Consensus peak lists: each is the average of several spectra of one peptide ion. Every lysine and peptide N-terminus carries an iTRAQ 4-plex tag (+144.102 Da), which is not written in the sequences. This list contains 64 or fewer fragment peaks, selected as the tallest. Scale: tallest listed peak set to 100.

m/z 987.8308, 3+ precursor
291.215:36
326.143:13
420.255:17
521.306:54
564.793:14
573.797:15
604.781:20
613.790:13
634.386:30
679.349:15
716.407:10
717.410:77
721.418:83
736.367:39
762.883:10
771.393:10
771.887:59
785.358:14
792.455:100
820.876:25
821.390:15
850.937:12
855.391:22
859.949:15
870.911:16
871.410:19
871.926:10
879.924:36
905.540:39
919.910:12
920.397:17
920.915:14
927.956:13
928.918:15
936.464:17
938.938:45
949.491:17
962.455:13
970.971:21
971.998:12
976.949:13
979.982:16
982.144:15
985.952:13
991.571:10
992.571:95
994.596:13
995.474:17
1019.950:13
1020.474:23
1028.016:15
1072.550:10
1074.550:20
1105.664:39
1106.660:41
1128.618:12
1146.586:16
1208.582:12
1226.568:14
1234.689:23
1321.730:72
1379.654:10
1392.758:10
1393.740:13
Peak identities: y1 +K 291.215, y2 +E 420.255, y3 +T 521.306, y4 +L 634.386, y5 +S 721.418, y6 +A 792.455, y7 +L 905.540, y8 +S 992.571, y9 +L 1105.664, y10 +E 1234.689, y11 +S 1321.730, y12 +A 1392.758, b13^2 785.358, b14^2 +A 820.876, b16^2 +SE 928.918, y15-17^2 850.937, b5-98 717.410, b7-18 995.474, b10-98 1146.586, b10-18 1226.568, b10-98^2 573.797, b10-18^2 613.790, b12-98^2 679.349, b13-98^2 736.367, b14-98^2 771.887, b15-18^2 855.391, b16-98^2 879.924, b16-18^2 919.910, b16-17^2 920.397, b17-98^2 936.464, b17-17^2 976.949, b18-98^2 979.982, precursor-17^3 982.144, PNN internal 326.143, b14^2 isotope 821.390, y9 isotope 1106.660, y12 isotope 1393.740
Match: SSKGS[+79.9663]PTGSSPNNASELSLASLTEK
Match confidence: 60%
Alternatives: S[+79.9663]SKGSPTGSSPNNASELSLASLTEK (20%); SS[+79.9663]KGSPTGSSPNNASELSLASLTEK (10%); SSKGSPTGSS[+79.9663]PNNASELSLASLTEK (5%)
Too few site-determining ions to place the modification firmly.
From protein: Cytospin-B (Specc1, Q5SXY1) | Position in protein: 351-375 | Taxon: Mus musculus

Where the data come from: This sample is of Mus musculus origin. Spectra were acquired by HCD fragmentation.